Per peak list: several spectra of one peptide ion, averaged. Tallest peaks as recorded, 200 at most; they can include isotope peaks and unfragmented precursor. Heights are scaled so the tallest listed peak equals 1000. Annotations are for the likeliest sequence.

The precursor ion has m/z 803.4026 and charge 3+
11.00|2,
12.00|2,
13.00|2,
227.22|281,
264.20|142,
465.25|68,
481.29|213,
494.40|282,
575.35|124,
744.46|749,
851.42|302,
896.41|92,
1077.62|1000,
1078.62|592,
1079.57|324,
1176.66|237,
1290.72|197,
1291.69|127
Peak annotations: 494.40: b9-H2O^2; 575.35: b5; 851.42: b7; 1077.62: y9; 1078.62: y9 iso1; 1176.66: y10; 1290.72: y11; 1291.69: y11 iso1
Ranked matches: {"SINLM[Oxidation]EM[Oxidation]PGLNVGYL[Label:13C(6)]SYNVQK": "90%"}
Modifications: oxidation on M5, oxidation on M7 and a heavy SILAC label on L15 | Elemental formula: C99[13C]6H168N26O34S2 | Calculated mass: 2407.1859 Da | Matched intensity: 60% | Bond coverage: 5 of 20 | From protein: Dipeptide-binding protein (dppA, P23847) | Protein's organism: Escherichia coli | Order not shown by the fragments: S1-M5, E6-M7, P8-L10, G13-K21

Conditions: Derived from Escherichia coli. Frag. method: HCD. Fragment masses are of low resolution, good to about 0.5 m/z.